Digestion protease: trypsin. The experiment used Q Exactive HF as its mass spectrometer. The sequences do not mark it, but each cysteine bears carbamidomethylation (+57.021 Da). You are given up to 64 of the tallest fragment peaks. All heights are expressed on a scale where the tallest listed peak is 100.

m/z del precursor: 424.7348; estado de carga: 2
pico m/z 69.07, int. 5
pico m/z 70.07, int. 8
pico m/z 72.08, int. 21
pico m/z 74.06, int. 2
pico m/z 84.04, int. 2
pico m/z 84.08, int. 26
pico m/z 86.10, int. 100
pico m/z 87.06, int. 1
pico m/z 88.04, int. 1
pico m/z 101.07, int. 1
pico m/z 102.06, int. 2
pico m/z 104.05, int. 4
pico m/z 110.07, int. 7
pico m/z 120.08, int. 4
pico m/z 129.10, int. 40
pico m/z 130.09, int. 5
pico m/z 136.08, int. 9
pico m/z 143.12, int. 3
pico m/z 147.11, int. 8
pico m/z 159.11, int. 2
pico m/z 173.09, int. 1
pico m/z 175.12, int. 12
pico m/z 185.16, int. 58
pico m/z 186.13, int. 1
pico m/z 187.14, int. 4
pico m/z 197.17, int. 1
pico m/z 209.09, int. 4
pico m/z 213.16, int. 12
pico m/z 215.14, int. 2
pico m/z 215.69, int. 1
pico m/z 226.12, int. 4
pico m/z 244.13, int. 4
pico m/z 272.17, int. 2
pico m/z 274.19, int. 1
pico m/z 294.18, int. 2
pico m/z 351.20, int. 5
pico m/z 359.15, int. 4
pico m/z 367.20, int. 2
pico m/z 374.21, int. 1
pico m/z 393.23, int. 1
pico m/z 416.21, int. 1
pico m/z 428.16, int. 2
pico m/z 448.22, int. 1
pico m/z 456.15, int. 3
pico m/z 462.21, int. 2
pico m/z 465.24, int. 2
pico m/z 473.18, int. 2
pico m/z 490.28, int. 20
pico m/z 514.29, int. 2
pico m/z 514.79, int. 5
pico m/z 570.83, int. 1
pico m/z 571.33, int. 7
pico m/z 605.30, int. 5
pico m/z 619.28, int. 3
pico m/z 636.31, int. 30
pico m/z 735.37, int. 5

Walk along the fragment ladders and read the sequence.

Neutral precursor mass: 847.455 Da, from m/z 424.7348 at charge 2+.

y series | from C-terminus | start H2O + H+ (19.018):
y1 147.11: +128.09 = K
y2 294.18: +147.07 = F
y3 351.20: +57.02 = G
y4 465.24: +114.04 = N
y6 636.31: +171.07 = possibly G + N (order not shown)
y7 735.37: +99.06 = V
Going from the last y ion to the whole peptide (MH+): 113.09 = L/I

These steps get as far as LV<171.07>NGFK, leaving the gaps open. Each L may be isoleucine.

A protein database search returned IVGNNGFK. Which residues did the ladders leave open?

- GN: calculated 171.064, observed 171.07
Its calculated mass is 847.455 Da, and the precursor gives 847.455.

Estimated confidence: 99%
Fragment matches:
m/z 72.08: V immonium
m/z 84.08: K-NH3 immonium
m/z 86.10: L/I immonium
m/z 87.06: N immonium
m/z 120.08: F immonium
m/z 129.10: y1-H2O
m/z 130.09: y1-NH3
m/z 147.11: y1
m/z 185.16: a2
m/z 213.16: b2
m/z 294.18: y2
m/z 351.20: y3
m/z 448.22: y4-NH3
m/z 465.24: y4
m/z 619.28: y6-NH3
m/z 636.31: y6
m/z 735.37: y7